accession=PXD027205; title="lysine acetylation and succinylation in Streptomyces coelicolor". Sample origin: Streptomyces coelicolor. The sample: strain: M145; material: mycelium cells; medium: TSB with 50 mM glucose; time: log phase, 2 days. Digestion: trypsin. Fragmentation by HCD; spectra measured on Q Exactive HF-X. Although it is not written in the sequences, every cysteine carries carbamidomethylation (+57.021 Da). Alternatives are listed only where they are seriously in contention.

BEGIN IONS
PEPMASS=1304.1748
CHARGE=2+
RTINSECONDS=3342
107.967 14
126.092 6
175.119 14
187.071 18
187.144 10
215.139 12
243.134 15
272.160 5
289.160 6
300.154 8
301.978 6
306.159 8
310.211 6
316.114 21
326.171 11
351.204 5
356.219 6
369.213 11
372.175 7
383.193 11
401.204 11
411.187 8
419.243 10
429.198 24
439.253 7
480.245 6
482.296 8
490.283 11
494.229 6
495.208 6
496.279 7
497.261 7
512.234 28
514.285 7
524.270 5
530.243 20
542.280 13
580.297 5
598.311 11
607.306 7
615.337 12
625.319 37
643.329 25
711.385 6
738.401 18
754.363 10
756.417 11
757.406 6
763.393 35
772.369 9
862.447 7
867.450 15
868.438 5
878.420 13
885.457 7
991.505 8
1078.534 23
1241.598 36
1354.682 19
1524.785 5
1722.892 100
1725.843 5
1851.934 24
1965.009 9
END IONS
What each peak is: y1 = 175.12, y2 = 306.16, y3 = 419.24, y4 = 490.28, y6 = 763.39, y7 = 878.42, y8 = 991.51, y9 = 1078.53, y10 = 1241.60, y11 = 1354.68, y12 = 1524.79, y14 = 1722.89, y15 = 1851.93, y16 = 1965.01, b2 = 215.14, b3 = 272.16, b4 = 401.20, b5 = 530.24, b6 = 643.33, b7 = 756.42, b8 = 885.46, b4-H2O = 383.19, b5-H2O = 512.23, b6-H2O = 625.32, b7-H2O = 738.40, b8-H2O = 867.45, a2 = 187.14, a6 = 615.34, internal GE = 187.07, internal EL = 243.13, internal LGE = 300.15, internal GEE = 316.11, internal PTK(+42.01)-H2O = 351.20, internal ELL = 356.22, internal PTK(+42.01) = 369.21, internal EEL = 372.18, internal LGEE = 429.20, internal PTK(+42.01)I = 482.30, immonium K(ac)-NH3 = 126.09
Assignment: TLGEELLEPTK(+42.01)IYSLDCLALMR
P(correct): 99%
Formula: C115H191N27O37S2
Theoretical neutral mass: 2606.3336 Da
Share of listed intensity explained: 78%
Backbone bonds with an ion: 18 of 21